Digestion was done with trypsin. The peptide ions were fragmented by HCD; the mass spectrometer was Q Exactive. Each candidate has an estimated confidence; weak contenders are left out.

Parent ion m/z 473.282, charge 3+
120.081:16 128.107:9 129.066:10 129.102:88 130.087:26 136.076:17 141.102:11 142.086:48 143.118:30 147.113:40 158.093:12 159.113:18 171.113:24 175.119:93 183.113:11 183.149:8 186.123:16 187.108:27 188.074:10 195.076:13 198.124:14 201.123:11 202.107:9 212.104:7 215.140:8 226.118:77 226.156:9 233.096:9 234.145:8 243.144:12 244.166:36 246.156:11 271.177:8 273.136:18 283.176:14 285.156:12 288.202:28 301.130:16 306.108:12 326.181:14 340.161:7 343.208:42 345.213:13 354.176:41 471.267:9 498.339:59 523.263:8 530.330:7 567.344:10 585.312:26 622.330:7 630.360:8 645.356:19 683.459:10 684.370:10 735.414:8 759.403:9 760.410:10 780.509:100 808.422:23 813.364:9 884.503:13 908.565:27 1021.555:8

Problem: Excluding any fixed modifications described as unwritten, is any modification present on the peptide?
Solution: Negative.

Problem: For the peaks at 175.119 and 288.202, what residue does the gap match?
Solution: Delta = 113.083; match: leucine or isoleucine (L/I) (residue mass 113.084).

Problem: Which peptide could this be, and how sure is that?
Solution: LGNPQQPGKPLIR, 99%

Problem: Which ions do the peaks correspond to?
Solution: 175.12 (y1+); 288.20 (y2+); 498.34 (y4+); 683.46 (y6+); 780.51 (y7+); 908.57 (y8+); 567.34 (y10++); 171.11 (b2+); 285.16 (b3+); 158.09 (y1-NH3+); 271.18 (y2-NH3+); 143.12 (a2+); 283.18 (internal-PGK); 340.16 (internal-NPQ); 354.18 (internal-PQQ)